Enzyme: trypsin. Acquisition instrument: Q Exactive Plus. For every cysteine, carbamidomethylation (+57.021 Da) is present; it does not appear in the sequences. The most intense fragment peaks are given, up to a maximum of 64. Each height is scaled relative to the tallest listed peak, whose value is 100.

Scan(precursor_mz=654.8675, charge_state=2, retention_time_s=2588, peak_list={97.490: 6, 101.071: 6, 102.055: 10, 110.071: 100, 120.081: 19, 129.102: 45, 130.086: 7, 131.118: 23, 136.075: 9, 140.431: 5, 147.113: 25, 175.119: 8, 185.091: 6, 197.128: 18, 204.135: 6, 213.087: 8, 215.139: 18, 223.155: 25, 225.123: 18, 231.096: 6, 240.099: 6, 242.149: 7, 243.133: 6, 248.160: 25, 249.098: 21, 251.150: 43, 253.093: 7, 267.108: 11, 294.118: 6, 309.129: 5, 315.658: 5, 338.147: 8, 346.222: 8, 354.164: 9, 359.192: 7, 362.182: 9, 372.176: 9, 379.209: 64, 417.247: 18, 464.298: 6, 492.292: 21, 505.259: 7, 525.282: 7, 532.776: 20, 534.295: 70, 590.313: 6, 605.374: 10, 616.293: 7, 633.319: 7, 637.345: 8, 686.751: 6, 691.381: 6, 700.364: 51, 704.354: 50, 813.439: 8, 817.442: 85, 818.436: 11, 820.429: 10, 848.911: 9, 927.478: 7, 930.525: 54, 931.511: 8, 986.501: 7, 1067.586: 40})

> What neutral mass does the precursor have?
Evaluating 2 × (m/z − 1.00728) gives 1307.720 Da.

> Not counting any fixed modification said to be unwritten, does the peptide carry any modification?
No.

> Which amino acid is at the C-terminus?
Lysine, K.

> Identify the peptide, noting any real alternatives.
LQHLLAQQETK
Match confidence: confident, 99%

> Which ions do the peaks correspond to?
147.113 [y1], 248.160 [y2], 505.259 [y4], 633.319 [y5], 704.354 [y6], 817.442 [y7], 930.525 [y8], 1067.586 [y9], 534.295 [y9++], 242.149 [b2], 379.209 [b3], 492.292 [b4], 605.374 [b5], 129.102 [y1-H2O], 130.086 [y1-NH3], 359.192 [y3-H2O], 616.293 [y5-NH3], 225.123 [b2-NH3], 362.182 [b3-NH3], 464.298 [a4], 213.087 [int ET-H2O], 223.155 [int HL-CO], 231.096 [int ET], 251.150 [int HL], 101.071 [imm(Q)], 102.055 [imm(E)], 110.071 [imm(H)]